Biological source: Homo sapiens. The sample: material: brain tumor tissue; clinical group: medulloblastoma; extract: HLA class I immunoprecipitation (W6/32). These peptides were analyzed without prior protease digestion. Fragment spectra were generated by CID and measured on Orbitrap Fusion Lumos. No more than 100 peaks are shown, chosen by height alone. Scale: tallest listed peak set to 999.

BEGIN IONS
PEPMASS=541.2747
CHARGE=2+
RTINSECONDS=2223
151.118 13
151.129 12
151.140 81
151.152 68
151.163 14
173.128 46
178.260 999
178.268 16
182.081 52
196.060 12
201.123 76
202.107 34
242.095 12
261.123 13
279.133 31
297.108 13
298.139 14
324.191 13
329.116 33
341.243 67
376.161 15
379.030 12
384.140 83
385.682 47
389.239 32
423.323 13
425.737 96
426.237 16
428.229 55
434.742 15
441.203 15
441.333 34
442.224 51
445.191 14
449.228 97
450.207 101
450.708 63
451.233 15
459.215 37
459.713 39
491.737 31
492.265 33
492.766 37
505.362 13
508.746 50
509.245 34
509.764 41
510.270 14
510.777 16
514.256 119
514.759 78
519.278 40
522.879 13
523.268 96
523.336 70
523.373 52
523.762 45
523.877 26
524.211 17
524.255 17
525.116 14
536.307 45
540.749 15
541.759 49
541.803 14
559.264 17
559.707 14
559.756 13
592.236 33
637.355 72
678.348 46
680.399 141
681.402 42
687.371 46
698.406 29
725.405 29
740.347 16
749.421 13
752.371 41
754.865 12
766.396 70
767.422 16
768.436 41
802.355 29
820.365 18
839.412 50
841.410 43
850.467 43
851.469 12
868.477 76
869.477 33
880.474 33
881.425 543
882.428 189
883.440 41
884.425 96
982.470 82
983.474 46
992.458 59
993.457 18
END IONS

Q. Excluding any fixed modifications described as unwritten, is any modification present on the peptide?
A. None.

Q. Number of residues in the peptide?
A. Residue count: 9.

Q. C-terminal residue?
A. K, lysine.

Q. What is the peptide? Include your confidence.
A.
1. VTDETFLEK (confidence 99%)

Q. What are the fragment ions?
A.
- y3 +LEK, 389.239
- y4 +F, 536.307
- y5 +T, 637.355
- y6 +E, 766.396
- y7 +D, 881.425
- y8 +T, 982.470
- y8++, 491.737
- b2 +VT, 201.123
- b4 +DE, 445.191
- y4-NH3, 519.278
- b3-H2O, 298.139
- a2, 173.128
- y7 isotope, 882.428
- y8 isotope, 983.474

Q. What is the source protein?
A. Unconventional myosin-Ib (MYO1B, O43795), residues 470 to 478.

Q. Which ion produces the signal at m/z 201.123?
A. Ion: b2. m/z: 201.123. Corresponds to the first 2 residues (VT), charge 1+.